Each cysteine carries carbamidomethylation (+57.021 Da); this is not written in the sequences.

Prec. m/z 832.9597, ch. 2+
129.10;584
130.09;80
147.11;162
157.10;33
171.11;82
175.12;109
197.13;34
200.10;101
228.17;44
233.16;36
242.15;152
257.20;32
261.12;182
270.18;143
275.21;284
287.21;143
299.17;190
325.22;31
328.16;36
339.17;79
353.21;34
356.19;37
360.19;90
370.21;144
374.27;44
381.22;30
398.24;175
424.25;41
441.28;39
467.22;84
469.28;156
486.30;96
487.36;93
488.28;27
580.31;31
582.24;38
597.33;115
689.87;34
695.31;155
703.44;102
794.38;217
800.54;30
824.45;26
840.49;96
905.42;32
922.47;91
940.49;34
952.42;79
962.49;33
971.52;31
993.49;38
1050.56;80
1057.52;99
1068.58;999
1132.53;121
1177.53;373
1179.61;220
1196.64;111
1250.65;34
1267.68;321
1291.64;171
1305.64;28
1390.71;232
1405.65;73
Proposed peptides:
1. VGLQAQPMHSELVKK | 0.99
Modified residues: none | Chemical formula: C73H125N21O21S | Share of listed intensity explained: 70% | Bonds covered: 12 of 14 | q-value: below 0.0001 | Organism: Mus musculus | Observed mass: 1663.905 Da | Residues the ladder does not order: V1-G2, S10-E11
Peak annotations: {"129.10": "a(2)", "130.09": "y(1)-NH3", "147.11": "y(1)", "157.10": "b(2)", "171.11": "int GL", "200.10": "int QA", "228.17": "int VK", "242.15": "int LQ", "257.20": "y(2)-H2O", "270.18": "b(3)", "275.21": "y(2)", "299.17": "int GLQ", "328.16": "int QAQ", "370.21": "int GLQA", "374.27": "y(3)", "381.22": "b(4)-NH3", "398.24": "b(4)", "441.28": "a(5)", "467.22": "int HSEL", "469.28": "b(5)", "487.36": "y(4)", "582.24": "int PMHSE", "597.33": "b(6)", "695.31": "int PMHSEL", "703.44": "y(6)", "824.45": "p-NH3(2+)", "840.49": "y(7)", "962.49": "b(9)", "971.52": "y(8)", "1068.58": "y(9)", "1179.61": "y(10)-NH3", "1196.64": "y(10)", "1250.65": "y(11)-NH3", "1267.68": "y(11)", "1291.64": "b(12)", "1390.71": "b(13)"}

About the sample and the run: This sample is of Mus musculus origin. Recorded for this sample: material: whole brain lysate immunoprecipitate; treatment: anti-Gαo IP, GDP; dose: 100 µM nucleotide; extract: gel plug in-gel tryptic digest. The sample was digested using trypsin. The instrument used was Q Exactive Plus.